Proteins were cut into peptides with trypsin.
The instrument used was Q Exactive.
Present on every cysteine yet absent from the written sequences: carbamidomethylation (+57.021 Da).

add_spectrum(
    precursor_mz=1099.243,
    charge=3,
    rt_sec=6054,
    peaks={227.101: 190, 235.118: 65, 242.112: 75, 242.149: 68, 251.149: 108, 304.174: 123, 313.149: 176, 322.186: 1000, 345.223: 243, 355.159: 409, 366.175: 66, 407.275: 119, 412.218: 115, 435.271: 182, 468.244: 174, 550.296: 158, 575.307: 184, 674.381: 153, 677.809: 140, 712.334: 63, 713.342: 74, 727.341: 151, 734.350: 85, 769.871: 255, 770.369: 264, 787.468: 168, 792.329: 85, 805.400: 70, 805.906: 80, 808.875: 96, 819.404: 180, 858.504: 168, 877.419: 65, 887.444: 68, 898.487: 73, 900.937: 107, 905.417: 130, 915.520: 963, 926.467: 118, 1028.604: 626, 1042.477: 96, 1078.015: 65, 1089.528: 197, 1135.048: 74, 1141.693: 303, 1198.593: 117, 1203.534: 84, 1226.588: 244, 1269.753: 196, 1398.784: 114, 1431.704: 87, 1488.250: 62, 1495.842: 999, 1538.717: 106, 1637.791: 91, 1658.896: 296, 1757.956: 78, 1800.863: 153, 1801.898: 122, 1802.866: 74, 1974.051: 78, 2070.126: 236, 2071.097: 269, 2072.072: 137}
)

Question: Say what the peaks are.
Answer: 345.223: y3, 575.307: y5, 674.381: y6, 787.468: y7, 858.504: y8, 915.520: y9, 1028.604: y10, 1141.693: y11, 1269.753: y12, 1398.784: y13, 1495.842: y14, 1658.896: y15, 1757.956: y16, 2070.126: y20, 322.186: b3, 435.271: b4, 550.296: b5, 926.467: b8, 1089.528: b9, 1226.588: b10, 734.350: b13++, 1538.717: b14, 769.871: b14++, 1637.791: b15, 819.404: b15++, 1800.863: b16, 900.937: b16++, 1078.015: b19++, 898.487: y9-NH3, 304.174: b3-H2O, 407.275: a4, 1198.593: a10, 227.101: PE internal, 235.118: HP internal, 242.112: PSG internal, 242.149: QL internal, 251.149: HI internal, 313.149: PSGA internal, 355.159: PEQ internal, 366.175: HID internal, 412.218: PSGAV internal, 468.244: PEQL internal, 770.369: b14++ isotope

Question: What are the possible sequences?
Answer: LAHIDTFQYHPSGAVYPEQLIGALVTEGIR (prob. 99%)

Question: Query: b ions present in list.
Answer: b3, b4, b5, b8, b9, b10, b13, b14, b15, b16 and b19.

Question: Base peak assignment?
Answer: m/z 322.186 represents b3, namely the first 3 residues (LAH), charge 1+.